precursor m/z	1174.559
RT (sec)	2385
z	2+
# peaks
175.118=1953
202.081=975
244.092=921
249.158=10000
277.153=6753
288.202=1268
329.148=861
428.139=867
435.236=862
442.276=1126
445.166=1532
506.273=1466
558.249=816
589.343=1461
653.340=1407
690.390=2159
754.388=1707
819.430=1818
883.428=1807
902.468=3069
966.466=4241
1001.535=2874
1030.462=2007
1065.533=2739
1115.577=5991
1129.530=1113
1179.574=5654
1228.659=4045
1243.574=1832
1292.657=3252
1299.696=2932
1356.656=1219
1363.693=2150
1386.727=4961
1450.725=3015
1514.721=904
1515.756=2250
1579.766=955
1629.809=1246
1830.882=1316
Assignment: YIISNNESALNVM(ox)ETFAM(ox)IR
Certainty: confident
Theoretical neutral mass: 2347.1188 Da | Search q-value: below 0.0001 | Protein's organism: Flavobacterium johnsoniae | Neutral mass: 2347.103 Da
Marked peaks:
a2: 249.158
b2: 277.153
y10-CH4SO: 1179.574
y8-CH4SO: 966.466
y11-CH4SO: 1292.657
y13-CH4SO: 1450.725
y9-CH4SO: 1065.533
y6-CH4SO: 690.390
y12-CH4SO: 1363.693
y8: 1030.462
y1: 175.118
y10: 1243.574
y7-CH4SO: 819.430
y7: 883.428
y6: 754.388
SNNE internal: 445.166
y4: 506.273
y5-CH4SO: 589.343
y5: 653.340
y2: 288.202
y11: 1356.656
y4-CH4SO: 442.276
y9: 1129.530
y14-CH4SO: 1579.766
y13: 1514.721
y3: 435.236

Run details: Species: Flavobacterium johnsoniae UW101. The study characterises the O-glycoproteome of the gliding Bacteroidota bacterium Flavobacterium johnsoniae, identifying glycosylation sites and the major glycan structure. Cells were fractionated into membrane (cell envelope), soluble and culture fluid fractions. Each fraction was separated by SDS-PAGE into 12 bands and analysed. Recorded for this sample: strain: UW101; material: soluble fraction; extract: SDS-PAGE gel bands, trypsin digest. Cleavage enzyme: trypsin. Measurements were performed with Orbitrap Fusion Lumos as the instrument.